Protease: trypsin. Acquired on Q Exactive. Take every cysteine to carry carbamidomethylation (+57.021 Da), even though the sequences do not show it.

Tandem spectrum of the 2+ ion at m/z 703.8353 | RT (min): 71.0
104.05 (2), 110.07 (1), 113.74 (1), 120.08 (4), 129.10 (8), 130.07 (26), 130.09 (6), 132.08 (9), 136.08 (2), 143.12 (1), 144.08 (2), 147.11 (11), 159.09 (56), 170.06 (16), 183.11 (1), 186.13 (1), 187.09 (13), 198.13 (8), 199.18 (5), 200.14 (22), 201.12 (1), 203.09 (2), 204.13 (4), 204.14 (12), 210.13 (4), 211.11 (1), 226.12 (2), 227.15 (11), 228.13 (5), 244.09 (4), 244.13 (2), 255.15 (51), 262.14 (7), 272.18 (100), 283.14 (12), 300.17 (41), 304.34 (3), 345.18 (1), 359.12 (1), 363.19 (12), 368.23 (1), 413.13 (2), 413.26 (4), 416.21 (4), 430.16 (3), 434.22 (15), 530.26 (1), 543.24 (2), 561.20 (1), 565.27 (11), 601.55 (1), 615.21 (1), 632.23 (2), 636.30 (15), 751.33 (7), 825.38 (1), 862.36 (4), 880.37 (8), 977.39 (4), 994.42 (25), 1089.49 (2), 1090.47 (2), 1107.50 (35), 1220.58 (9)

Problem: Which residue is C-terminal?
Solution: Lysine, i.e. K.

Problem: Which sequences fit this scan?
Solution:
#1 WLLNEDAMATDK, 0.99

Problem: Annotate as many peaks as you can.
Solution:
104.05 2 M immonium
110.07 1 none
113.74 1 none
120.08 4 none
129.10 8 y1-18
130.07 26 none
130.09 6 y1-17
132.08 9 none
136.08 2 none
143.12 1 none
144.08 2 none
147.11 11 y1
159.09 56 W immonium
170.06 16 none
183.11 1 none
186.13 1 none
187.09 13 none
198.13 8 none
199.18 5 none
200.14 22 none
201.12 1 none
203.09 2 int. AM
204.13 4 none
204.14 12 none
210.13 4 none
211.11 1 none
226.12 2 none
227.15 11 none
228.13 5 int. LN
244.09 4 int. NE
244.13 2 y2-18
255.15 51 none
262.14 7 y2
272.18 100 a2
283.14 12 none
300.17 41 b2
304.34 3 none
345.18 1 y3-18
359.12 1 int. NED
363.19 12 y3
368.23 1 none
413.13 2 none
413.26 4 b3
416.21 4 y4-18
430.16 3 int. NEDA
434.22 15 y4
530.26 1 none
543.24 2 none
561.20 1 none
565.27 11 y5
601.55 1 none
615.21 1 none
632.23 2 none
636.30 15 y6
751.33 7 y7
825.38 1 b7-17
862.36 4 y8-18
880.37 8 y8
977.39 4 y9-17
994.42 25 y9
1089.49 2 y10-18
1090.47 2 y10-17
1107.50 35 y10
1220.58 9 y11

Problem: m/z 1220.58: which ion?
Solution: m/z 1220.58 is labelled y11, which refers to the last 11 residues (LLNEDAMATDK), charge 1+.

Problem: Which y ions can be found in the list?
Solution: y1, y2, y3, y4, y5, y6, y7, y8, y9, y10 and y11.

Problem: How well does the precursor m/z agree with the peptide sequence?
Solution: Expected m/z 703.8347; deviation +0.9 ppm.